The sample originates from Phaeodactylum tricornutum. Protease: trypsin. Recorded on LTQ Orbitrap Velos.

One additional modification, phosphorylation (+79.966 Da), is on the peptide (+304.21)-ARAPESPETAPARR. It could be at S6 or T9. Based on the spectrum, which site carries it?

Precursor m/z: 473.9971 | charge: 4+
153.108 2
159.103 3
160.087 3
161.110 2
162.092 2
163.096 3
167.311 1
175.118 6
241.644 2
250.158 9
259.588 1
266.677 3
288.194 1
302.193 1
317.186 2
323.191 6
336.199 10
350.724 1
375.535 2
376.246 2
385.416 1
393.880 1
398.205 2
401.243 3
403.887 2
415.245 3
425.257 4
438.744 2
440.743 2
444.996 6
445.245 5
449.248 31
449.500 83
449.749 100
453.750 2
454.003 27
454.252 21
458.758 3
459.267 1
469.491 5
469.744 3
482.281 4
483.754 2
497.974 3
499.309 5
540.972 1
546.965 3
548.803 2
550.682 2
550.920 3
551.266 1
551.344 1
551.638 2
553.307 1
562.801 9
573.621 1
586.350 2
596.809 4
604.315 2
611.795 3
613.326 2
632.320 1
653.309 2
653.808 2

Placement on S6 fits y(6)++ at 336.199, y(8)++ at 449.248 and b(8)++ at 611.795; placement on T9 does not. The site turns out to be S6: (+304.21)-ARAPES(+79.97)PETAPARR.

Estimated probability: 99%
Assigned peaks: 449.749 [b(6)-H3PO4++]; 449.500 [prec-H3PO4++++]; 449.248 [y(8)++]; 336.199 [y(6)++]; 562.801 [b(8)-H3PO4++]; 250.158 [y(4)++]; 175.118 [y(1)]; 499.309 [y(4)]; 469.491 [prec-H2O++++]; 482.281 [y(4)-NH3]; 596.809 [y(11)-H3PO4++]; 469.744 [prec-NH3++++]; 611.795 [b(8)++]; 266.677 [b(2)++]; 415.245 [b(5)++]; 613.326 [b(9)-H3PO4++]; 241.644 [y(4)-NH3++]; 483.754 [y(9)-H3PO4++]; 376.246 [b(1)]; 653.808 [b(9)-NH3++]; 586.350 [b(3)-NH3]; 653.309 [b(9)-H2O++]; 573.621 [b(13)+++]; 302.193 [b(3)++]; 632.320 [y(12)-H3PO4++]; 350.724 [b(4)++]